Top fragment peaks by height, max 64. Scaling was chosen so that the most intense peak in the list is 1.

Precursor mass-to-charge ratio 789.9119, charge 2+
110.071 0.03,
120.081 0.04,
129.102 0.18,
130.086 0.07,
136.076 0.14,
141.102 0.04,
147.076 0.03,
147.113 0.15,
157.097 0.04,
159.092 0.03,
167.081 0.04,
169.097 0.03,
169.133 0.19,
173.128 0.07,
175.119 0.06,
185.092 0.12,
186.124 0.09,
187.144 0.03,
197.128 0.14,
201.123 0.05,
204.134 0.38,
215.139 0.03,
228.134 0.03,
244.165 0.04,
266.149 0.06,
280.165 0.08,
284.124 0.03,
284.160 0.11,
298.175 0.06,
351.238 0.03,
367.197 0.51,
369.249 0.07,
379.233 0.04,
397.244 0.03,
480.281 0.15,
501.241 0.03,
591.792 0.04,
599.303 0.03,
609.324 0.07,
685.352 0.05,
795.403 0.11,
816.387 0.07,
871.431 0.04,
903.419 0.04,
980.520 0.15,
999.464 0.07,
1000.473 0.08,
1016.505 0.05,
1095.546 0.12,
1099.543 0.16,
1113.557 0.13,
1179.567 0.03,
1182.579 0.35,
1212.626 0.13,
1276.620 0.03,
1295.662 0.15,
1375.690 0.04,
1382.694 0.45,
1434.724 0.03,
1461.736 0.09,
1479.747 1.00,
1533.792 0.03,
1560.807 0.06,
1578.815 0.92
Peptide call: VPSLSDK[+57.0215]WEIYGK
Chance of being right: 90%
Alternatives: none in contention
Theoretical neutral mass: 1577.8090 Da; Error: +0.2 ppm; Explained intensity: 86%; Cleavages seen: 12 of 12; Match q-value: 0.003; Observed mass: 1577.809 Da
Marked peaks:
1479.75  y(12)
1578.82  parent
367.20  y(3)
1382.69  y(11)
204.13  y(2)
1182.58  y(9)
169.13  a(2)
129.10  y(1)-H2O
1099.54  b(9)
1295.66  y(10)
147.11  y(1)
980.52  y(7)
480.28  y(4)
136.08  Y immonium
197.13  b(2)
1212.63  b(10)
185.09  PS internal
1095.55  y(8)
284.16  b(3)
795.40  y(6)
1461.74  y(12)-H2O
186.12  y(2)-H2O
280.17  PSL-H2O internal
609.32  y(5)
369.25  a(4)
173.13  SL-CO internal
130.09  y(1)-NH3
298.18  PSL internal
266.15  b(3)-H2O
201.12  SL internal
685.35  PSLSDK[+57.0215] internal
379.23  b(4)-H2O
1375.69  b(11)
157.10  PS-CO internal
591.79  y(9)²⁺
167.08  PS-H2O internal
397.24  b(4)
159.09  W immonium
599.30  b(6)

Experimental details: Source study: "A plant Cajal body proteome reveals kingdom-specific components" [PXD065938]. Sampled organism(s): Nicotiana benthamiana. Sample conditions: material: leaf; extract: streptavidin-enriched biotinylated proteins; treatment: biotin labelling; method: Q Exactive HF, top7; pooled peak list. Proteins were subjected to digestion with trypsin. Fragment peaks have been charge-reduced to 1+ wherever their charge could be determined.